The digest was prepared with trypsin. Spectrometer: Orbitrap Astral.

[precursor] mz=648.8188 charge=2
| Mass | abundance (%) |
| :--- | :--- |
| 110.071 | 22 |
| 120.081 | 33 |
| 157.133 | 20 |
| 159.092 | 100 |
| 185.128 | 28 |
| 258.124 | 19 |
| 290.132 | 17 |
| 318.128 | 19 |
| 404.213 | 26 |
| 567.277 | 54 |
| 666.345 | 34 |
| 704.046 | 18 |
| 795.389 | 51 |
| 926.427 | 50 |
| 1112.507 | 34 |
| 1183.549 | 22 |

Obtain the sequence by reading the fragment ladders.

Converting the precursor at m/z 648.8188 (2+) to neutral mass gives 1295.623 Da.

y series, read from the C-terminus, beginning at water plus a proton (19.018):
y 404.213: +385.195 = unidentified residues
y 567.277: +163.064 = Y
y 666.345: +99.068 = V
y 795.389: +129.044 = E
y 926.427: +131.038 = M
y 1112.507: +186.080 = W
y 1183.549: +71.042 = A
MH+ exceeds the last y ion by 113.08, corresponding to L/I

The steps fix LAWMEVY[385.195 Da], where a mass stands for residues that they leave open. L stands for leucine or isoleucine, which have the same mass.

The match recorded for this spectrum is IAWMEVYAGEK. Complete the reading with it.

- AGEK: calculated 385.196, observed 385.195
Peptide mass: 1295.622 Da (calculated).

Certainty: confident
Fragment ions:
157.133  a2
159.092  Imm-W
185.128  b2
258.124  int. AW
290.132  int. WM-CO
318.128  int. WM
404.213  y4
567.277  y5
666.345  y6
795.389  y7
926.427  y8
1112.507  y9
1183.549  y10